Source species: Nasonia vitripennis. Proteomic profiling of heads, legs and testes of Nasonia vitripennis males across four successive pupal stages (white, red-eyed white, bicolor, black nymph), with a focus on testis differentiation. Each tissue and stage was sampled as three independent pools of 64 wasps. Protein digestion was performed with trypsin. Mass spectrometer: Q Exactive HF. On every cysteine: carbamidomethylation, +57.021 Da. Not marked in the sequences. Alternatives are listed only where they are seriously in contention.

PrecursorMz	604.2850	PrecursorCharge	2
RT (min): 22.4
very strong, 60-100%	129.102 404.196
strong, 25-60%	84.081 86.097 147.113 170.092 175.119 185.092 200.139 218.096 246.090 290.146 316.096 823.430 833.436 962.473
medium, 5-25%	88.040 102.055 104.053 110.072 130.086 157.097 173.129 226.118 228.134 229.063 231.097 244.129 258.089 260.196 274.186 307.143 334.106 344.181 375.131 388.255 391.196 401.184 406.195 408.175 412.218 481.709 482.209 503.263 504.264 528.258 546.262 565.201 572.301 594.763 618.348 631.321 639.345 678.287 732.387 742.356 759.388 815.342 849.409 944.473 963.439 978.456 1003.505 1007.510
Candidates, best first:
* NMETNTELQK, 98%
Calculated mass: 1206.5551 Da | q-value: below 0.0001 | Neutral mass: 1206.555 Da | Order not shown by the fragments: N1-M2, T6-E7, L8-Q9
Annotated peaks:
y1-H2O: 129.102
a2: 218.096
y8: 962.473
y1: 147.113
y7: 833.436
immonium L/I: 86.097
b2: 246.090
immonium K-NH3: 84.081
internal-TEL: 344.181
y1-NH3: 130.086
y8-H2O: 944.473
b3: 375.131
immonium M: 104.053
y6: 732.387
y5: 618.348
immonium E: 102.055
y3: 388.255
b2-NH3: 229.063
Another precursor seems to contribute: DKFHLCDDR/2 at m/z 603.27, with y1 175.119, b2 244.129, y2 290.146, b3 391.196, b4 528.258, y4 565.201, y5 678.287, y6 815.342